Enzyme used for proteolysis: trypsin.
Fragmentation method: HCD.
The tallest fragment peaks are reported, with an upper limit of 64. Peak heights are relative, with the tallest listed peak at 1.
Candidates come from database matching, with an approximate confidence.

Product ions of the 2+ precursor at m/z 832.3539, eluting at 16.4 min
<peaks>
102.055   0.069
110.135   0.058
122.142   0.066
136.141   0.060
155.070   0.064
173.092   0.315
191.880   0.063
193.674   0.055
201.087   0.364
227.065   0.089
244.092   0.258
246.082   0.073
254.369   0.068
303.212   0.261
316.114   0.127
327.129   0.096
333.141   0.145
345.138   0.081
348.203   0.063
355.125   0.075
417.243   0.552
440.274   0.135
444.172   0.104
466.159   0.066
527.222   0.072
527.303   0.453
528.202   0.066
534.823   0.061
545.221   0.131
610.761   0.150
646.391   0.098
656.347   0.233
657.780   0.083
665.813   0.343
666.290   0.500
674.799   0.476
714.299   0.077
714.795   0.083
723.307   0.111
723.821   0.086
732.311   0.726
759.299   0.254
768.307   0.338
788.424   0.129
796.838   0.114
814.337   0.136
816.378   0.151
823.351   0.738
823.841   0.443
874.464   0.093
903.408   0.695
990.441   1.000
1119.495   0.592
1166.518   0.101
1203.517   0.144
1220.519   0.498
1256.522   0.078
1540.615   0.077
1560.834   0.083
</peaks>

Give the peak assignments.
- 303.212: y2
- 440.274: y3
- 527.303: y4
- 656.347: y5
- 816.378: y6
- 903.408: y7
- 990.441: y8
- 1119.495: y9
- 1220.519: y10
- 674.799: y11++
- 732.311: y12++
- 796.838: y13++
- 201.087: b2
- 316.114: b3
- 444.172: b4
- 545.221: b5
- 759.299: b13++
- 1203.517: y10-NH3
- 666.290: y11-NH3++
- 723.307: y12-H2O++
- 173.092: a2
- 823.351: p-H2O++
- 823.841: p-NH3++
- 244.092: internal-DQ
- 327.129: internal-DQT-H2O
- 345.138: internal-DQT
- 102.055: E immonium

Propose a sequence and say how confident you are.
AEDQTESSC[Carbamidomethyl]ESHRK
Chance of being right: 99%